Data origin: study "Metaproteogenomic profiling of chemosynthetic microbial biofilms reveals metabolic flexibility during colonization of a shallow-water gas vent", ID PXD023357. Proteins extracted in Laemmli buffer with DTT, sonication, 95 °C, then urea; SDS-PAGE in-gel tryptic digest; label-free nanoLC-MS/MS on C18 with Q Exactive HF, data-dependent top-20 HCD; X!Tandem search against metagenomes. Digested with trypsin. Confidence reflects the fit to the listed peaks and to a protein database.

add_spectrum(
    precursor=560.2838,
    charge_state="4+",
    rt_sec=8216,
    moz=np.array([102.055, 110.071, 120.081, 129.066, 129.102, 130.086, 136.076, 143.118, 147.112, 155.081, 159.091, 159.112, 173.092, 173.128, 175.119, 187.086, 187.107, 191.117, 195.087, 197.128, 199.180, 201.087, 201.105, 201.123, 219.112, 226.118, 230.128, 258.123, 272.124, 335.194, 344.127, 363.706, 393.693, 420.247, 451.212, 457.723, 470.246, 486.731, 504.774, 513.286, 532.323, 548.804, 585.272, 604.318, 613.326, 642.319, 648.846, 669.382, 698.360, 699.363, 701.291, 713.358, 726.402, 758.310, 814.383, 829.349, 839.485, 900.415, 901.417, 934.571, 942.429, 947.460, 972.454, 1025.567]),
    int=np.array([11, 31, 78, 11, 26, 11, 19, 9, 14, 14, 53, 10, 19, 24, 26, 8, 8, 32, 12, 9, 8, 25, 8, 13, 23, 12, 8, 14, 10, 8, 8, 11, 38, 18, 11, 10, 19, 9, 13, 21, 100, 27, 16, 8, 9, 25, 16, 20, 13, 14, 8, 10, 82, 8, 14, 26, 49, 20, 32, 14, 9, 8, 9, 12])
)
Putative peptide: AGPMDKGDGIAEAWLGHPIFR, near certain
Molecular formula: C101H152N28O28S; Theoretical neutral mass: 2237.1052 Da; Error: +0.4 ppm; Intensity explained: 60%; Bonds covered: 12 of 20; Measured neutral mass: 2237.106 Da
Peak labels: 175.119 is y1; 532.323 is y4; 669.382 is y5; 335.194 is y5^2; 726.402 is y6; 363.706 is y6^2; 839.485 is y7; 420.247 is y7^2; 1025.567 is y8; 513.286 is y8^2; 548.804 is y9^2; 613.326 is y10^2; 648.846 is y11^2; 129.066 is b2; 226.118 is b3; 829.349 is b9; 942.429 is b10; 504.774 is y8-NH3^2; 604.318 is y10-H2O^2; 155.081 is internal GP; 173.092 is internal AE-CO; 195.087 is internal GH; 201.087 is internal AE; 230.128 is internal AW-CO; 258.123 is internal AW; 272.124 is internal AEA; 344.127 is internal PMD; 102.055 is immonium E; 110.071 is immonium H; 120.081 is immonium F; 159.091 is immonium W